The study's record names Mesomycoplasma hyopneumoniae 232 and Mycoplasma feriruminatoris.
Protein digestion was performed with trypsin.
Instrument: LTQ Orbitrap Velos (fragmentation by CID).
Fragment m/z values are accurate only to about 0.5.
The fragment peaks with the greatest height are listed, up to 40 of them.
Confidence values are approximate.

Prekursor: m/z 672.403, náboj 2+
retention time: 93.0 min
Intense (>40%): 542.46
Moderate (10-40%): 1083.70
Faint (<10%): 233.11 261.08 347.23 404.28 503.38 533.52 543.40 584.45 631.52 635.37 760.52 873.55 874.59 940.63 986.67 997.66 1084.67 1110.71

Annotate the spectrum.
404.28 [y4], 503.38 [y5], 760.52 [y7], 873.55 [y8], 1083.70 [y10], 542.46 [y10^2], 584.45 [b5], 940.63 [b8], 997.66 [b9], 1110.71 [b10], 874.59 [y8 13C], 1084.67 [y10 13C]

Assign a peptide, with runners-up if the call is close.
#1 FIPLLEQVGISK: very high, 99%

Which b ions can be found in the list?
b5, b8, b9 and b10.

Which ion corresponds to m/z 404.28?
You are looking at y4 at m/z 404.28, which corresponds to the last 4 residues (GISK), charge 1+.